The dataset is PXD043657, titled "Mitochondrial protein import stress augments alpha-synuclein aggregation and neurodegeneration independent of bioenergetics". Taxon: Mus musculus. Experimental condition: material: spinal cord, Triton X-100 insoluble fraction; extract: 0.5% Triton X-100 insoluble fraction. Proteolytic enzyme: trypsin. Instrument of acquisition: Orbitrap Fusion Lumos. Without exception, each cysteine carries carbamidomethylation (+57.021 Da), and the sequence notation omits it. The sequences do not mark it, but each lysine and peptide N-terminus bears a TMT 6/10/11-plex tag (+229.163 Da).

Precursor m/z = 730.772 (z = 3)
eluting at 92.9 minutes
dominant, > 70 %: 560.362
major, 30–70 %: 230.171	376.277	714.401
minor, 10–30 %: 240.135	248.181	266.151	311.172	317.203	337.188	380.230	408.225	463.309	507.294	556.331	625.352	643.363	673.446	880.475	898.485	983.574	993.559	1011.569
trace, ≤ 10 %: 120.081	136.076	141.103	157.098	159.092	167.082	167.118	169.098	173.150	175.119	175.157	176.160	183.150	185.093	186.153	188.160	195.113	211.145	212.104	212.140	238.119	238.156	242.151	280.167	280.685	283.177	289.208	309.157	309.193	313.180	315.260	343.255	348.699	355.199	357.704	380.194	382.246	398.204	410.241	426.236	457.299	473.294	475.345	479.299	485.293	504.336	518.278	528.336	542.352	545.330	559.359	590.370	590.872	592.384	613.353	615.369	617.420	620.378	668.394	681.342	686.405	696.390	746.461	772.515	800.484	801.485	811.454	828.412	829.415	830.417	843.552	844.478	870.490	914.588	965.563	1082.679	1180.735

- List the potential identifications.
  SPAASAPSLPPAAAVLPSK
How sure: high
Other contenders: nothing close

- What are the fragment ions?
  [(141.103, "int(PA-CO)"), (157.098, "int(PS-CO)"), (167.082, "int(PS-H2O)"), (167.118, "int(PP-CO)"), (169.098, "int(PA)"), (183.150, "int(LP-CO)"), (185.093, "int(PS)"), (195.113, "int(PP)"), (211.145, "int(LP)"), (230.171, "tag ion"), (240.135, "int(PAA)"), (242.151, "int(AAV)"), (266.151, "int(PPA)"), (280.685, "y3(2+)"), (289.208, "a1"), (311.172, "int(PAAA)"), (317.203, "b1"), (337.188, "int(PPAA)"), (376.277, "y1"), (398.204, "int(PAASA)"), (408.225, "int(PPAAA)"), (410.241, "int(PAAAV)"), (457.299, "a3"), (463.309, "y2"), (485.293, "b3"), (507.294, "int(PPAAAV)"), (528.336, "a4"), (542.352, "y3-H2O"), (556.331, "b4"), (560.362, "y3"), (590.370, "y10(2+)"), (590.872, "y10(2+) 13C"), (615.369, "a5"), (625.352, "b5-H2O"), (643.363, "b5"), (673.446, "y4"), (686.405, "a6"), (696.390, "b6-H2O"), (714.401, "b6"), (772.515, "y5"), (811.454, "b7"), (843.552, "y6"), (870.490, "a8"), (880.475, "b8-H2O"), (898.485, "b8"), (914.588, "y7"), (983.574, "a9"), (993.559, "b9-H2O"), (1011.569, "b9"), (1082.679, "y9")]

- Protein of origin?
  Reticulon-4 (Rtn4, Q99P72), residues 109 to 127.

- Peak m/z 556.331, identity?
  m/z 556.331, ion b4, the first 4 residues (SPAA), charge 1+.